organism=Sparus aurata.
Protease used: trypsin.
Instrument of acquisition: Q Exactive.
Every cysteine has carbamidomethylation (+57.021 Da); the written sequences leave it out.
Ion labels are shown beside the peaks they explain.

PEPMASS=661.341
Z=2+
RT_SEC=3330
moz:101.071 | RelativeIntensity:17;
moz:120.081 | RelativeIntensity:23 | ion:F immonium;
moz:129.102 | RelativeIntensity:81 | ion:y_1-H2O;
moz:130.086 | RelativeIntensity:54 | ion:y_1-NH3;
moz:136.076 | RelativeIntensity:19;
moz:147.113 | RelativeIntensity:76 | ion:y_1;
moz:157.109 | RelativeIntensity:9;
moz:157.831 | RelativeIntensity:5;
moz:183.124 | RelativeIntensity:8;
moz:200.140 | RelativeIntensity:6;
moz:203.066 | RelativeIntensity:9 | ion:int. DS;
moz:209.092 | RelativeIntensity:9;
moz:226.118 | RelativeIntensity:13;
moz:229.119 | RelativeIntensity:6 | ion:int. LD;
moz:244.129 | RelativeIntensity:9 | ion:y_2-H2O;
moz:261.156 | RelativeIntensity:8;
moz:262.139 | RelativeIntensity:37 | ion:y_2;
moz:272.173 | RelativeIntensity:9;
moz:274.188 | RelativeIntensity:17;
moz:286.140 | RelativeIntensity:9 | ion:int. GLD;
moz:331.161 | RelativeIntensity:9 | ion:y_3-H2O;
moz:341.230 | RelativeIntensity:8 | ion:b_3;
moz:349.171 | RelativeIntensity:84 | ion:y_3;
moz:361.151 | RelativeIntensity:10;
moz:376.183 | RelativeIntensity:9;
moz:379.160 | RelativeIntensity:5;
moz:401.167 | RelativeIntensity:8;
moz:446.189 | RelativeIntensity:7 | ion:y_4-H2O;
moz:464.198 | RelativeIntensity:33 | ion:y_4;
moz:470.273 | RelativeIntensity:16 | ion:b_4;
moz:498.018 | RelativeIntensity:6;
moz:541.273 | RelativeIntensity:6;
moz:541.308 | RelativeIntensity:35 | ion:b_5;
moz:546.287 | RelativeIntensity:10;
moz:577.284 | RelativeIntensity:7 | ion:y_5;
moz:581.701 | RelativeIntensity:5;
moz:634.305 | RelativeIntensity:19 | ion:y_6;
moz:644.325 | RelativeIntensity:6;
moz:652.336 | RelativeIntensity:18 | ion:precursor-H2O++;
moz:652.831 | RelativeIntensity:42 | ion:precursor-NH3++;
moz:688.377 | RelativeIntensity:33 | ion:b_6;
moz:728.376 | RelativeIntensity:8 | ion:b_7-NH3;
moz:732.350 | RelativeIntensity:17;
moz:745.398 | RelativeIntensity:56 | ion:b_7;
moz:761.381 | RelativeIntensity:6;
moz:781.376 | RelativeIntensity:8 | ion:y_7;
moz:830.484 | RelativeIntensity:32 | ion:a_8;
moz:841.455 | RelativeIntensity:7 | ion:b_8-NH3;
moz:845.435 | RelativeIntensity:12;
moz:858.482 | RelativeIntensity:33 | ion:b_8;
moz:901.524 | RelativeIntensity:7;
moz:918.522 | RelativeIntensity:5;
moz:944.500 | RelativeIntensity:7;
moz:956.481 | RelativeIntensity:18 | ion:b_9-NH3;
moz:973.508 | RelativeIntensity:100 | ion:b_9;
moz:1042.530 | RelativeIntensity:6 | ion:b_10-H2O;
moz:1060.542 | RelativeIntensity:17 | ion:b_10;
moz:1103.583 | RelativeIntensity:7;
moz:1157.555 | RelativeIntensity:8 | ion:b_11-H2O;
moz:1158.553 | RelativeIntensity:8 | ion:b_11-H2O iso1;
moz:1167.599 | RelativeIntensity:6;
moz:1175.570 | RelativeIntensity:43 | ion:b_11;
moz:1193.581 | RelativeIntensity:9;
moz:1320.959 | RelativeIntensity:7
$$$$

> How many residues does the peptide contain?
The peptide is 12 residues long.

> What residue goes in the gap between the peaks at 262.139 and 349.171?
The gap amounts to 87.032; the matching residue is serine (S) at residue mass 87.032.

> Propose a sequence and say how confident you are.
RALEAFGLDSDK
Reliability: 99%
Other possibilities: none

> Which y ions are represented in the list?
y1, y2, y3, y4, y5, y6 and y7.